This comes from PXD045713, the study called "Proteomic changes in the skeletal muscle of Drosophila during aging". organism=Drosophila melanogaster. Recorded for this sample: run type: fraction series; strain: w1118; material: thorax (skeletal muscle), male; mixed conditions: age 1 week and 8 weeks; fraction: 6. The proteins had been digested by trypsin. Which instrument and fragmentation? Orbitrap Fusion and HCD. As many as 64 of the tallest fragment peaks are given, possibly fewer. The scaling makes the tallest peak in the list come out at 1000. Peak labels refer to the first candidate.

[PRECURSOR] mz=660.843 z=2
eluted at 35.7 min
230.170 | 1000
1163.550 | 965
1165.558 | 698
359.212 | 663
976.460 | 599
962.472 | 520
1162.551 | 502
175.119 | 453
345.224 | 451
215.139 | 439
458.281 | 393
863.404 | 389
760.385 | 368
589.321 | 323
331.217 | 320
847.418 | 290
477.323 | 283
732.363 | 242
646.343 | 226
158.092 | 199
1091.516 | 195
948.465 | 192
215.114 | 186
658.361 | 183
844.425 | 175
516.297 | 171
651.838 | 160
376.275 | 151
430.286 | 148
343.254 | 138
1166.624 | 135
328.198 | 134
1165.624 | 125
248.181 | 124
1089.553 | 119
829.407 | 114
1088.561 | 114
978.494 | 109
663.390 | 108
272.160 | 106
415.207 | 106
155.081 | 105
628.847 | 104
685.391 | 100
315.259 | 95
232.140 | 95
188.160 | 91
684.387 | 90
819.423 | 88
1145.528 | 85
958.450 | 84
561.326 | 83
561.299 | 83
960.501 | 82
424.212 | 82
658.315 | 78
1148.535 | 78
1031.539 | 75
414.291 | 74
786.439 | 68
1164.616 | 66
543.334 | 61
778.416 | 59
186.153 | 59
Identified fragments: 158.092 y1-NH3, 175.119 y1, 215.114 y2-NH3, 230.170 whole tag, 232.140 y2, 328.198 y3-NH3, 331.217 a1, 345.224 y3, 359.212 b1, 430.286 a2, 458.281 b2, 561.299 y5, 561.326 a3, 589.321 b3, 646.343 b4, 651.838 precursor-H2O^2+, 658.315 y6-NH3, 732.363 y7, 760.385 b5, 819.423 a6, 829.407 b6-H2O, 847.418 b6, 863.404 y8, 948.465 a7, 958.450 b7-H2O, 962.472 y9, 976.460 b7, 1089.553 b8
Proposed peptide: [TMT6plex]-EVMGNSELGR
Probability correct: 0.99
Mods: a TMT 6/10/11-plex tag on the N-terminus; Elemental formula: C51[13C]4H94N15[15N]O19S; Intensity explained: 56%; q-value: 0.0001; Protein match: Cytochrome P450 4e2 (Cyp4e2, Q27606); Taxon: Drosophila melanogaster; Precursor neutral mass: 1319.671 Da; Order not shown by the fragments: none